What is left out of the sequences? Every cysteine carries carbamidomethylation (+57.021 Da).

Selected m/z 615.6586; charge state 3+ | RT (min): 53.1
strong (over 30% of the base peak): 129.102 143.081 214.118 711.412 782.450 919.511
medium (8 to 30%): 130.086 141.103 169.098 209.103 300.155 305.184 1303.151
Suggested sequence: AAAAENADLVHAPATLGPR (fairly confident, 90%)
Mods: none; Calculated monoisotopic mass: 1843.9541 Da; Cleavages seen: 5 of 18; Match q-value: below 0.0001; Observed mass: 1843.954 Da; Residues the ladder does not order: A4-V10, P13-R19
Assigned peaks:
* 711.412 = y7
* 782.450 = y8 +A
* 919.511 = y9 +H
* 143.081 = b2 +AA
* 214.118 = b3 +A
* 141.103 = internal-AP-CO
* 169.098 = internal-AP
* 209.103 = internal-HA
* 300.155 = internal-ADL

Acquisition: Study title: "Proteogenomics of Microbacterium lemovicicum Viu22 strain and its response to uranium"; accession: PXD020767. Source organism: Microbacterium sp. LEw-1055. The sample: strain: Viu22. The digesting enzyme was trypsin. The instrument used was Q Exactive HF.